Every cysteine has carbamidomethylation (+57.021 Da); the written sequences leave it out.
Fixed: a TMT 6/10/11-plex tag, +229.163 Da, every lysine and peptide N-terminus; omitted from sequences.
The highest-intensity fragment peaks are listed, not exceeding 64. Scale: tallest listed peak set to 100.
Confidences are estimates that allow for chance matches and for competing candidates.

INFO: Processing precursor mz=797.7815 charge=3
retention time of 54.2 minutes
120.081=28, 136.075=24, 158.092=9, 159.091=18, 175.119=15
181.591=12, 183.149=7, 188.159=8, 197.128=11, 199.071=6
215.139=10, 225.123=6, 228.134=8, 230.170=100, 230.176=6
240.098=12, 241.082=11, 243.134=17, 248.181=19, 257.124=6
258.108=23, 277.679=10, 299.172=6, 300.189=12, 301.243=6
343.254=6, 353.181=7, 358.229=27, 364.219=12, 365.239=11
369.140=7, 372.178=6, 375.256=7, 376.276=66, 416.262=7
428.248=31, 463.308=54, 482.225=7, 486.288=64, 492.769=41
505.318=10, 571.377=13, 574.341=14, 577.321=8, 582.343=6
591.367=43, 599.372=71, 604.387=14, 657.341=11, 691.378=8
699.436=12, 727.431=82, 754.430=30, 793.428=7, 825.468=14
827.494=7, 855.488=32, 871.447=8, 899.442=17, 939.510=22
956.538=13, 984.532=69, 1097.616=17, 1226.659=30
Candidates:
1) QQLQQELELLNAYQSK, probability 0.99
PTMs: only the fixed ones
Explained intensity: 70%
Cleavages seen: 14 of 15
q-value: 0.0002
Protein match: Serine/threonine-protein kinase TAO2 (Taok2, F1LSD5)
Location: 839-854
Taxon: Rattus norvegicus
Observed mass: 2390.323 Da
Stretches of unproven order: none
Peak identities: 376.276 [y1] | 463.308 [y2] | 591.367 [y3] | 754.430 [y4] | 825.468 [y5] | 939.510 [y6] | 358.229 [b1] | 486.288 [b2] | 599.372 [b3] | 727.431 [b4] | 855.488 [b5] | 984.532 [b6] | 1097.616 [b7] | 1226.659 [b8] | 574.341 [y3-NH3] | 582.343 [b3-NH3] | 571.377 [a3] | 699.436 [a4] | 827.494 [a5] | 956.538 [a6] | 215.139 [int EL-CO] | 225.123 [int EL-H2O] | 228.134 [int LN] | 240.098 [int QE-H2O] | 243.134 [int EL] | 257.124 [int QQ] | 258.108 [int QE] | 299.172 [int LNA] | 372.178 [int ELE] | 136.075 [Imm-Y] | 230.170 [cleaved tag]

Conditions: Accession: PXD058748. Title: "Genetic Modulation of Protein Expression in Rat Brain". Organism: Rattus norvegicus. Sample conditions: material: whole brain. Digestion: trypsin. Instrument: Orbitrap Fusion, HCD.